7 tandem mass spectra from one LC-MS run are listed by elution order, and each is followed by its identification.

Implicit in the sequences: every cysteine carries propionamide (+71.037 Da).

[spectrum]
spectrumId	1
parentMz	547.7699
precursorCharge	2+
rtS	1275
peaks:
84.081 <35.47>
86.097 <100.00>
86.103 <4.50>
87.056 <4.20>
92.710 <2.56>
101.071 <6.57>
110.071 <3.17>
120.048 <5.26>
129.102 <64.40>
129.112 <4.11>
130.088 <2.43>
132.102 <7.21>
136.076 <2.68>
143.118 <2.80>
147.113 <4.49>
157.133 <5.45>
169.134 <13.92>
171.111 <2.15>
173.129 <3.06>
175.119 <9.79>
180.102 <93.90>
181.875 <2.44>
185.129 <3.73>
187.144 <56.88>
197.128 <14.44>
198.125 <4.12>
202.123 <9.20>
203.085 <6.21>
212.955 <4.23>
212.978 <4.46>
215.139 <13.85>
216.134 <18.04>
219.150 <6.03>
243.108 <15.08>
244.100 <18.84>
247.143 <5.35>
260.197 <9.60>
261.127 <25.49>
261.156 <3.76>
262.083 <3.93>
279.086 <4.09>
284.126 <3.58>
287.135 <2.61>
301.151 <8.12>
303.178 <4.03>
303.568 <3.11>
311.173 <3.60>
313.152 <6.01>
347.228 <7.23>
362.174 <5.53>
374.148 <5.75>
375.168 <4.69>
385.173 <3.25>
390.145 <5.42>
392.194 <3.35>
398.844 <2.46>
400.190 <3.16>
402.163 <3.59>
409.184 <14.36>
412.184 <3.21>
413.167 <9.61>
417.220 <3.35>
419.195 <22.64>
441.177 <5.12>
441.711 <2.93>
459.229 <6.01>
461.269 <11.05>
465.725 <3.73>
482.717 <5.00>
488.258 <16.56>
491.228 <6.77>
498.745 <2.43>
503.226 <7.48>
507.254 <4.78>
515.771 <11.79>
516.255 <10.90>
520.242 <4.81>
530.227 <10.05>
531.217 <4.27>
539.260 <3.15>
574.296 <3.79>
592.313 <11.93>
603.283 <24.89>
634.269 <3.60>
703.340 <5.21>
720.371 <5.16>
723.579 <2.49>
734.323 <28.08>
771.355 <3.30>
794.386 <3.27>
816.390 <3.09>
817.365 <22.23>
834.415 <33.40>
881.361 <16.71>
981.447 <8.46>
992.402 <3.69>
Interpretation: LM[Oxidation]NQMNSKL
Posterior probability: 0.99
Lower-ranked matches: none in contention
Marked peaks: 84.081 imm K-NH3, 86.097 imm L/I, 87.056 imm N, 101.071 imm Q, 132.102 y1, 197.128 b2-CH4SO, 260.197 y2, 261.127 b2, 311.173 b3-CH4SO, 347.228 y3, 374.148 internal NQM, 375.168 b3, 390.145 internal M[Oxidation]NQ, 459.229 y8-CH4SO 2+, 461.269 y4, 482.717 y8-NH3 2+, 491.228 y8 2+, 503.226 b4, 515.771 precursor-CH4SO 2+, 539.260 precursor-NH3 2+, 574.296 y5-H2O, 592.313 y5, 634.269 b5, 703.340 y6-NH3, 720.371 y6, 834.415 y7, 981.447 y8
Probably mixed in: TLM[Oxidation]MDANQR, charge 2, m/z 548.25; its peaks: 175.119 y1, 215.139 b2, 303.178 y2, 362.174 b3, 417.220 y3, 488.258 y4, 603.283 y5, 734.323 y6, 881.361 y7

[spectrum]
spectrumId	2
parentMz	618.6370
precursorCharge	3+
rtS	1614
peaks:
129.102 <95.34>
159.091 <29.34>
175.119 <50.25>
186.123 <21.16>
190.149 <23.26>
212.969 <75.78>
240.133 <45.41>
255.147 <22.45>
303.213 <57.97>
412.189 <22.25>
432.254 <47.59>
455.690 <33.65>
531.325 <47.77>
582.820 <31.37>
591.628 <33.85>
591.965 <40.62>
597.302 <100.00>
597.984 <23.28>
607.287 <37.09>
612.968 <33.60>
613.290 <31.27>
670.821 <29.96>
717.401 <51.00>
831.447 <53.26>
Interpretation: [Gln->pyro-Glu]-QKEQEHM[Oxidation]INWVEKR
Posterior probability: 0.99
Lower-ranked matches: none in contention
Marked peaks: 159.091 imm W, 175.119 y1, 240.133 b2, 303.213 y2, 432.254 y3, 455.690 b7 2+, 531.325 y4, 597.302 precursor-CH4SO 3+, 612.968 precursor-NH3 3+, 670.821 y10-NH3 2+, 717.401 y5, 831.447 y6

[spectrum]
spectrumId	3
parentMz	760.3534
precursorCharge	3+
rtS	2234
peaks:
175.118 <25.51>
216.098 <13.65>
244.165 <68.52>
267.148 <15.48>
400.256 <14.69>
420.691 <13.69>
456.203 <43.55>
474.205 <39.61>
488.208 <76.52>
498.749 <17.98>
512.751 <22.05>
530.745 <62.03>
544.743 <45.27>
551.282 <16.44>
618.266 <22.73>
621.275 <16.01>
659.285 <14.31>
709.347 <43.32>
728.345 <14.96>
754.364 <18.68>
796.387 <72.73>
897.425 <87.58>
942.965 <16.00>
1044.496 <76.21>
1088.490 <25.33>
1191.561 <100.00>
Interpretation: TKHNEM[Oxidation]M[Oxidation]AIFFTSGTSGYPK
Posterior probability: 0.90
Lower-ranked matches: none in contention
Marked peaks: 244.165 y2, 488.208 b8 2+, 544.743 b9 2+, 551.282 y5, 709.347 y7, 754.364 precursor-H2O 3+, 796.387 y8, 897.425 y9, 1044.496 y10, 1088.490 b9, 1191.561 y11

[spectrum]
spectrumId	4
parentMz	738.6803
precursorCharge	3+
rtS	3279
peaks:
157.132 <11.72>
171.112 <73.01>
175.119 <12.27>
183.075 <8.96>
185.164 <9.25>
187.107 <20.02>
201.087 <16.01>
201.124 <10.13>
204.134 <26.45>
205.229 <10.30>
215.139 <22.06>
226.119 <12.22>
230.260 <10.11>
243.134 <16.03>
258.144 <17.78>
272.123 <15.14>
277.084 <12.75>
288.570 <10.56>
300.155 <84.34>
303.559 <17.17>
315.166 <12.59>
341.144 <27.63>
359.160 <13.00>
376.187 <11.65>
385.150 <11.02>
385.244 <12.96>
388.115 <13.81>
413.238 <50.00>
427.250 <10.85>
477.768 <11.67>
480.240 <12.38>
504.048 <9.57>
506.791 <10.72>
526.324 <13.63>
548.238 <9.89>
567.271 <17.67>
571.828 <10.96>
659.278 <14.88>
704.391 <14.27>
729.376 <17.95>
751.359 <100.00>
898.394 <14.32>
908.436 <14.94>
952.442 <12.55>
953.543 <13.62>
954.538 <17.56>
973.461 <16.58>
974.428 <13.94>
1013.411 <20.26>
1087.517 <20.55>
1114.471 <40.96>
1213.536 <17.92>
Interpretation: AVEILAQEM[Oxidation]VTDM[Oxidation]PSSFEGK
Posterior probability: 0.99
Lower-ranked matches: none in contention
Marked peaks: 171.112 b2, 187.107 y2-NH3, 201.124 internal VT, 204.134 y2, 215.139 internal EI-CO, 243.134 internal EI, 272.123 internal PSS, 277.084 internal EM[Oxidation], 300.155 b3, 315.166 y3-H2O, 376.187 y7 2+, 385.244 a4, 413.238 b4, 427.250 internal EILA, 480.240 y4, 526.324 b5, 567.271 y5, 751.359 y7, 898.394 y8, 1114.471 y10, 1213.536 y11

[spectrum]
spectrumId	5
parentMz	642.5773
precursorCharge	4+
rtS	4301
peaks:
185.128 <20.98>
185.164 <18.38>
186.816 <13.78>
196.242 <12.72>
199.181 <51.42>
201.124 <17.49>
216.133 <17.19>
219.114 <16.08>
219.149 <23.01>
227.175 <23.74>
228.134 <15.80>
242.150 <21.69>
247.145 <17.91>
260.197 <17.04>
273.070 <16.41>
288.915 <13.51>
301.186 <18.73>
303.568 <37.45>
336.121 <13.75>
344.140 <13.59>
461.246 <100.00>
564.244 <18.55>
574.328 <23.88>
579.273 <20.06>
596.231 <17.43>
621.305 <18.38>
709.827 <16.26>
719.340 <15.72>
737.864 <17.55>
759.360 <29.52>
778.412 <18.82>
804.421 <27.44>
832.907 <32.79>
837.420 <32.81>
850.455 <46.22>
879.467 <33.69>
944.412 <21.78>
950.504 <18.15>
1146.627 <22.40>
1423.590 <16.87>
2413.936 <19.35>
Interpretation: LASQYGALVFVDESHATGFLGATGR
Posterior probability: 0.90
Lower-ranked matches: none in contention
Marked peaks: 185.128 b2, 242.150 internal GAL, 461.246 y5, 574.328 y6, 709.827 y14 2+, 759.360 y15 2+, 778.412 y8, 804.421 b8, 832.907 y16 2+, 879.467 y9, 950.504 y10

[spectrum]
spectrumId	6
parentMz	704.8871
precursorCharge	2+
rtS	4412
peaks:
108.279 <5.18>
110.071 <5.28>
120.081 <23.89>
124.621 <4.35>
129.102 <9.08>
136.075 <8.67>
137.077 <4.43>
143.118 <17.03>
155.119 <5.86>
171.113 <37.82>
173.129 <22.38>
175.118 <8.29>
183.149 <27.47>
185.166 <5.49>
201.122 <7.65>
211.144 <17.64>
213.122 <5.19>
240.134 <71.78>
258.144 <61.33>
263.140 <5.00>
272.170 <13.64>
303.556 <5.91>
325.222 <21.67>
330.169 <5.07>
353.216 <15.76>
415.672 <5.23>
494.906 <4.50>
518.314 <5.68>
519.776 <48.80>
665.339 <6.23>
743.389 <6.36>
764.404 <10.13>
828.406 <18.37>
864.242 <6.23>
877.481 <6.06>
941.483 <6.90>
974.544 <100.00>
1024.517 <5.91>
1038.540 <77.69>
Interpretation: GLSIPIYM[Oxidation]VFPR
Posterior probability: 0.99
Lower-ranked matches: none in contention
Marked peaks: 120.081 imm F, 136.075 imm Y, 143.118 a2, 171.113 b2, 173.129 internal LS-CO, 175.118 y1, 183.149 internal IP-CO, 201.122 internal LS, 211.144 internal IP, 240.134 b3-H2O, 258.144 b3, 272.170 y2, 353.216 b4-H2O, 518.314 y4, 519.776 y8 2+, 665.339 y5, 764.404 y6-CH4SO, 828.406 y6, 941.483 y7, 974.544 y8-CH4SO, 1038.540 y8

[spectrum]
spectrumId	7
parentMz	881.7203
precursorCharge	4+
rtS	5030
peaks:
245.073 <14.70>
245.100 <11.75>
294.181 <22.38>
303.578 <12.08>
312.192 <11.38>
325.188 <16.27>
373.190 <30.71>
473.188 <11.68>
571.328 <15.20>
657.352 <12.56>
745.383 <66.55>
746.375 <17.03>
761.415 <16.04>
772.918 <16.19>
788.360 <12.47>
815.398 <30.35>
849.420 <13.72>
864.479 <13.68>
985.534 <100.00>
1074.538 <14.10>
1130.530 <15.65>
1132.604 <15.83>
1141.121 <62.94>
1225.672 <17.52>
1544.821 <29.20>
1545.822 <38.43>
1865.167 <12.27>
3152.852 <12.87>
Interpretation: MIQVVDEIDSIPTLPNLTPLFITIDPERDTK
Posterior probability: 0.90
Lower-ranked matches: none in contention
Marked peaks: 294.181 internal IPT-H2O, 312.192 internal IPT, 325.188 internal LPN, 373.190 b3, 473.188 internal DEID, 571.328 b5, 657.352 y17 3+, 745.383 y6, 772.918 y13 2+, 815.398 b7, 985.534 y17 2+, 1074.538 y9, 1130.530 b10, 1132.604 y20-NH3 2+, 1141.121 y20 2+, 1544.821 y13, 1545.822 y13 isotope

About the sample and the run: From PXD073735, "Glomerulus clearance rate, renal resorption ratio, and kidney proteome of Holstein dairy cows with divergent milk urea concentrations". The sample is from Bos taurus. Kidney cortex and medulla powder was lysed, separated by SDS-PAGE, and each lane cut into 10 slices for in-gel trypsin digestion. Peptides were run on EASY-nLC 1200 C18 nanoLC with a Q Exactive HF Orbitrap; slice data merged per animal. Sample conditions: strain: German Holstein; material: kidney cortex and medulla; medium: total mixed ration, 15% crude protein. The peptides result from digestion with trypsin. MS used: Q Exactive HF.